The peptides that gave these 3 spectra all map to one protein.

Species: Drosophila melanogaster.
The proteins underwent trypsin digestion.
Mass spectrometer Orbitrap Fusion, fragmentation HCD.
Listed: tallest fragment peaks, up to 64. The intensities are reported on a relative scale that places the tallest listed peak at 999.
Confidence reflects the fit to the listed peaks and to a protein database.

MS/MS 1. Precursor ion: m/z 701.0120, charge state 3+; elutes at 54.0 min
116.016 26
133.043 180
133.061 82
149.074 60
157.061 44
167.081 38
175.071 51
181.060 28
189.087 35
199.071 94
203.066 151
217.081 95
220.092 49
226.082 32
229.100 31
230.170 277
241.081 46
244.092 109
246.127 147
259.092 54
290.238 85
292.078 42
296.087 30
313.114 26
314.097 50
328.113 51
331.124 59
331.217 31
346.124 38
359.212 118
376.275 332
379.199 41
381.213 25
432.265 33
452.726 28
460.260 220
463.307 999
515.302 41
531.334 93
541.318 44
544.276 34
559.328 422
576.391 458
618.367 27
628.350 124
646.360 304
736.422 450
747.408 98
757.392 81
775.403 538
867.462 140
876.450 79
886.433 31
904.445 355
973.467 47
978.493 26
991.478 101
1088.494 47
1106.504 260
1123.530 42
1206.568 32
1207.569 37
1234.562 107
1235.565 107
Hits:
1. [TMT6plex]-ETVSEESDQMC[Carbamidomethyl]LSK[TMT6plex] - 99%
Fragment ions:
- 133.043: imm. C(cam)
- 175.071: int(SD-CO)
- 189.087: int(SE-CO)
- 199.071: int(SE-H2O)
- 203.066: int(SD)
- 217.081: int(SE)
- 230.170: tag ion
- 241.081: int(EE-H2O)
- 244.092: int(DQ)
- 259.092: int(EE)
- 292.078: int(MC[Carbamidomethyl])
- 313.114: int(SDQ-H2O)
- 328.113: int(SEE-H2O)
- 331.124: int(SDQ)
- 331.217: a1
- 346.124: int(SEE)
- 359.212: b1
- 376.275: y1
- 432.265: a2
- 460.260: b2
- 463.307: y2
- 531.334: a3
- 541.318: b3-H2O
- 559.328: b3
- 576.391: y3
- 618.367: a4
- 628.350: b4-H2O
- 646.360: b4
- 736.422: y4
- 747.408: a5
- 757.392: b5-H2O
- 775.403: b5
- 867.462: y5
- 876.450: a6
- 886.433: b6-H2O
- 904.445: b6
- 973.467: b7-H2O
- 978.493: y6-NH3
- 991.478: b7
- 1088.494: b8-H2O
- 1106.504: b8
- 1206.568: a9
- 1207.569: a9 M+1
- 1234.562: b9
- 1235.565: b9 M+1

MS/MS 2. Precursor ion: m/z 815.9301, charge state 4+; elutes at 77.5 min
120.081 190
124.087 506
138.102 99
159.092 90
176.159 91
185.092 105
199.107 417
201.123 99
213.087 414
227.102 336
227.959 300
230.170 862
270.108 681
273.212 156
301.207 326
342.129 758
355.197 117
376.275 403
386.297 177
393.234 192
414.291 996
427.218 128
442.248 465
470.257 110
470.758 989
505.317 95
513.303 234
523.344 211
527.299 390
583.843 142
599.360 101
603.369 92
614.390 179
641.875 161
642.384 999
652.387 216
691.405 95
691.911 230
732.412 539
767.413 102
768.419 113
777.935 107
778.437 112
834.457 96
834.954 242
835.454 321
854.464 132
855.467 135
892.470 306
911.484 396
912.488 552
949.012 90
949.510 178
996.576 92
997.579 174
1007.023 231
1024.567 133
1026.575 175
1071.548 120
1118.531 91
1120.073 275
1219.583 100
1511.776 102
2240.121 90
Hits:
1. [TMT6plex]-ALPMPDGLPEDIDNGDVSAK[TMT6plex]DEFK[TMT6plex] - 99%
Fragment ions:
- 120.081: imm. F
- 230.170: tag ion
- 270.108: int(PDG)
- 273.212: a1
- 301.207: b1
- 342.129: int(PED)
- 376.275: y1
- 386.297: a2
- 414.291: b2
- 523.344: y2
- 614.390: a4
- 641.875: y7++
- 642.384: b4
- 652.387: y3
- 691.405: y8++
- 767.413: y4
- 768.419: y10-H2O++
- 834.457: y11++
- 854.464: b6
- 855.467: b6 M+1
- 911.484: b7
- 996.576: a8
- 1024.567: b8

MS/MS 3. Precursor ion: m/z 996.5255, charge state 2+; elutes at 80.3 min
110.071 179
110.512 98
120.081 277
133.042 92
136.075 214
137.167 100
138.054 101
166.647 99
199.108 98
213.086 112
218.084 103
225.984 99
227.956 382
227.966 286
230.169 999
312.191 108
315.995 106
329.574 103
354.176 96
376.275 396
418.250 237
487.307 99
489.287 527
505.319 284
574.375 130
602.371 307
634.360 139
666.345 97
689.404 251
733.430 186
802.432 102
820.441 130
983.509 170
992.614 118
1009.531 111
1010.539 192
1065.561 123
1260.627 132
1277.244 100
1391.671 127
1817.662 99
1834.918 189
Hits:
1. [TMT6plex]-STAISMYFEVEEK[TMT6plex] - 99%
Fragment ions:
- 120.081: imm. F
- 136.075: imm. Y
- 230.169: tag ion
- 376.275: y1
- 418.250: b2
- 487.307: y2-H2O
- 489.287: b3
- 505.319: y2
- 574.375: a4
- 602.371: b4
- 634.360: y3
- 689.404: b5
- 733.430: y4
- 802.432: b6-H2O
- 820.441: b6
- 983.509: b7
- 1009.531: y6

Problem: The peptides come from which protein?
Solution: Eukaryotic translation elongation factor 2 (eEF2, P13060).

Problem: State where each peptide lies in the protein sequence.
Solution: STAISMYFEVEEK (72-84), ETVSEESDQMCLSK (567-580), ALPMPDGLPEDIDNGDVSAKDEFK (592-615).

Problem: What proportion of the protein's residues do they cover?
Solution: 51 out of 844 residues (6%).